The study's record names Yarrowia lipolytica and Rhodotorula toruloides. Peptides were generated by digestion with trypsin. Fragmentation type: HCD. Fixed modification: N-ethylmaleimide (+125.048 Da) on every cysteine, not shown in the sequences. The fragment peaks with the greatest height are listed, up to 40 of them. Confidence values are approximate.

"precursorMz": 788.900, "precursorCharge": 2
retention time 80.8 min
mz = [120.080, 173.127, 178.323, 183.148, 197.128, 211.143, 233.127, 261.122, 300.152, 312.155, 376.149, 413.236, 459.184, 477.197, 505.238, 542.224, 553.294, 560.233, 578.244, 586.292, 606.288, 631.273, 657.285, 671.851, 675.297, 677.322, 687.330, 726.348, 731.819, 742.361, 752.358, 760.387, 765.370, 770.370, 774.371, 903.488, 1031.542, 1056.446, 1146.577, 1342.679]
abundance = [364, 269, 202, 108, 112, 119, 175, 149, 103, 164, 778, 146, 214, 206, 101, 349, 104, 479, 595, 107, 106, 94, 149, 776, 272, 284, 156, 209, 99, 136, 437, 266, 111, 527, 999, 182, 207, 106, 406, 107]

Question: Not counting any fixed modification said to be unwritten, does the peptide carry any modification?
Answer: Nope.

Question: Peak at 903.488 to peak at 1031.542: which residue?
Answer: A residue mass of 128.059, that of glutamine (Q), matches the observed gap of 128.054.

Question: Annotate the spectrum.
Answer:
120.08: immonium F
312.16: internal-PVD
505.24: y5
553.29: internal-PVDQI
606.29: y6
657.29: b6-NH3
671.85: y13 2+
677.32: y7
770.37: b7-NH3
903.49: y9
1031.54: y10
1146.58: y11
1342.68: y13

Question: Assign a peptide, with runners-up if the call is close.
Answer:
1. FSPVDQILATASGDR [0.99]